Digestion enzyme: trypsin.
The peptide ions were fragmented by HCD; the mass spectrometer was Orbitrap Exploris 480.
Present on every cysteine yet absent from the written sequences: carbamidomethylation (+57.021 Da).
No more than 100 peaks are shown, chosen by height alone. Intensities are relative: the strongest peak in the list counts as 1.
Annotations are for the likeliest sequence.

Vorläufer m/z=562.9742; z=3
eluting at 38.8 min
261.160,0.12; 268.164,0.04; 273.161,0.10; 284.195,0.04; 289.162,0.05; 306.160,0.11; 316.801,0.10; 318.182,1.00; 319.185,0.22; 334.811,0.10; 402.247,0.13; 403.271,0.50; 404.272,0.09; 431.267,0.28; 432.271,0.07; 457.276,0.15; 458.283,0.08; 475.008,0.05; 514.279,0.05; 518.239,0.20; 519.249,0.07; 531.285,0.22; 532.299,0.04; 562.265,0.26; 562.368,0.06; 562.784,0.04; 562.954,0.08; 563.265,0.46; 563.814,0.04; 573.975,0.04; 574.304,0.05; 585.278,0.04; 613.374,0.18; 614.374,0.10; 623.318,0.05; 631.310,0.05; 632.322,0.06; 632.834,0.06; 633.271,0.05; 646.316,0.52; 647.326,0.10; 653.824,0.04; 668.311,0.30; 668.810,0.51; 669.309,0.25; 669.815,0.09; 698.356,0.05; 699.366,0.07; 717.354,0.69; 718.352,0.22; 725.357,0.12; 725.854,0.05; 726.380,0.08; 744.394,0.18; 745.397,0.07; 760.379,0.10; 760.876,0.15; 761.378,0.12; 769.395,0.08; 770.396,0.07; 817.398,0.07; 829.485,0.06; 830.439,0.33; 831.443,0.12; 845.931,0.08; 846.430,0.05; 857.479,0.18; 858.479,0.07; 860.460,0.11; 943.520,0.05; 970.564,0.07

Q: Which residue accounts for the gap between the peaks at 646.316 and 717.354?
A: They sit 71.038 apart, and that matches alanine (A) (residue mass 71.037).

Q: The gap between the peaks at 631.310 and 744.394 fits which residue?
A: The match is leucine or isoleucine (L/I): gap 113.084, residue mass 113.084.

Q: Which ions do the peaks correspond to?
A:
289.162  y2+
402.247  y3+
531.285  y4+
646.316  y5+
717.354  y6+
830.439  y7+
943.520  y8+
268.164  b3+
631.310  b6+
744.394  b7+
857.479  b8+
970.564  b9+
726.380  b7-H2O+
829.485  a8+
718.352  y6+ iso1
745.397  b7+ iso1
831.443  y7+ iso1
858.479  b8+ iso1

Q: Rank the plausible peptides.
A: GPIFTDLLLADEINR (prob. 99%)

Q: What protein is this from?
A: Transcriptional regulator (MXAN_2475, Q1D9H8), residues 112 to 126.

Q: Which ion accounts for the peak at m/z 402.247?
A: m/z 402.247 is y3+: the last 3 residues (INR), charge 1+.

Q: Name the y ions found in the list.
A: y2, y3, y4, y5, y6, y7 and y8.